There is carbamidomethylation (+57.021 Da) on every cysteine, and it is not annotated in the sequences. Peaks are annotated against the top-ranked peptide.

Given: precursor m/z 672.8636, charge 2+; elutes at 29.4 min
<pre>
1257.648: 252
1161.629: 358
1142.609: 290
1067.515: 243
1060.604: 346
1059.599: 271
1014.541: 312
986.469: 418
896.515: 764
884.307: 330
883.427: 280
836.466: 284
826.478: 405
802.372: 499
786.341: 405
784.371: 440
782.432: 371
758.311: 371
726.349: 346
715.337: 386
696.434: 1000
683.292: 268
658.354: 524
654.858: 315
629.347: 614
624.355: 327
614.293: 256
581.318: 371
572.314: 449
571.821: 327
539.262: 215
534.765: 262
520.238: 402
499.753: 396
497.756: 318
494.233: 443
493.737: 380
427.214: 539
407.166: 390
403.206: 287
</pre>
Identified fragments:
696.43 → y6+
896.52 → y8+
1059.60 → y9+
629.35 → y11++
520.24 → b5+
786.34 → b7+
986.47 → b9+
493.74 → b9++
1142.61 → y10-H2O+
571.82 → y10-H2O++
572.31 → y10-NH3++
1067.52 → b10-H2O+
1060.60 → y9+ 13C
Suggested sequence: SPTYAEHLSVIK
Chance of being right: 99%
Modified residues: none
Formula: C61H97N15O19
Calculated mass: 1343.7085 Da
Bonds covered: 7 of 11
From protein: Peroxisomal biogenesis factor 11 (CHLRE_06g263300v5, A0A2K3DMT5)
Species: Chlamydomonas reinhardtii
Order taken from the database: P2-T3, L8-S9, V10-K12

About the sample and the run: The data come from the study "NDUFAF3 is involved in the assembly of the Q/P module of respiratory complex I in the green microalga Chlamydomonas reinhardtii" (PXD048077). The sample derives from Chlamydomonas reinhardtii. Conditions of this sample: material: purified mitochondria; extract: immunoprecipitation eluate. Cleaved with trypsin. Source instrument: Q Exactive.